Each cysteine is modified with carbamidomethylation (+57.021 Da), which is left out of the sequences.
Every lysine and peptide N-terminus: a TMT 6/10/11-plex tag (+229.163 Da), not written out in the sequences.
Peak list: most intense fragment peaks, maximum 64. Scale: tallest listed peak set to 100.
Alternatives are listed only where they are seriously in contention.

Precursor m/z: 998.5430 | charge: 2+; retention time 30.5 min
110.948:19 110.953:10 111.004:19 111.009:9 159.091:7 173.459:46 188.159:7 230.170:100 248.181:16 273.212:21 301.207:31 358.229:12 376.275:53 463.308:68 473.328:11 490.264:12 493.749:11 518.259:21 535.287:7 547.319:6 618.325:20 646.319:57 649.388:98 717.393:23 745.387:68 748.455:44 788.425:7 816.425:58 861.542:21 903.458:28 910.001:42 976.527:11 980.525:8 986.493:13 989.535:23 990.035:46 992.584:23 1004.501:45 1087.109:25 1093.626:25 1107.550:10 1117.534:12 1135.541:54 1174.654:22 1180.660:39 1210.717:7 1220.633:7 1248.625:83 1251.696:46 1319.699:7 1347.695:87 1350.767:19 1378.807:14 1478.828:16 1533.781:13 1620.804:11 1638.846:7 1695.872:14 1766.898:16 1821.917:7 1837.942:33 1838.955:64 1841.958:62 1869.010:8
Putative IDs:
#1 AGCQVASTMLVWSK, very strong, 99%
Modified residues: only the fixed ones
Theoretical neutral mass: 1995.0687 Da
Precursor error: +1.4 ppm
Intensity explained: 74%
Bond coverage: 13 of 13
From protein: Sialidase-1 (NEU1, Q99519)
Organism: Homo sapiens
Measured neutral mass: 1995.071 Da
Order not fixed by the main ion series: none
What each peak is:
imm W	159.091
intact tag	230.170
a_1	273.212
b_1	301.207
b_2	358.229
y_1	376.275
y_2	463.308
a_3	490.264
b_3	518.259
y_7++	547.319
a_4	618.325
b_4	646.319
y_3	649.388
a_5	717.393
b_5	745.387
y_4	748.455
a_6	788.425
b_6	816.425
y_5	861.542
b_7	903.458
b_8-H2O	986.493
precursor-H2O++	989.535
precursor-NH3++	990.035
y_6	992.584
b_8	1004.501
y_7	1093.626
a_9	1107.550
b_9-H2O	1117.534
b_9	1135.541
y_8	1180.660
a_10	1220.633
b_10	1248.625
y_9	1251.696
a_11	1319.699
b_11	1347.695
y_10	1350.767
y_11	1478.828
b_12	1533.781
b_13	1620.804
y_12	1638.846
y_13	1695.872

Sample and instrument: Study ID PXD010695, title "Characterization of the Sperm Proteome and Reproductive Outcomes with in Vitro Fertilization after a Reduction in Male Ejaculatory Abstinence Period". Origin (species): Homo sapiens. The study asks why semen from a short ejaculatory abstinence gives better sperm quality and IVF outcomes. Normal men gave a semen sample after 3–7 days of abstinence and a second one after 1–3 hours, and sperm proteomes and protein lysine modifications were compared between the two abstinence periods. Recorded for this sample: material: sperm from semen; clinical group: normal. The protease used was trypsin. Spectra were acquired by HCD fragmentation; the instrument was Orbitrap Fusion.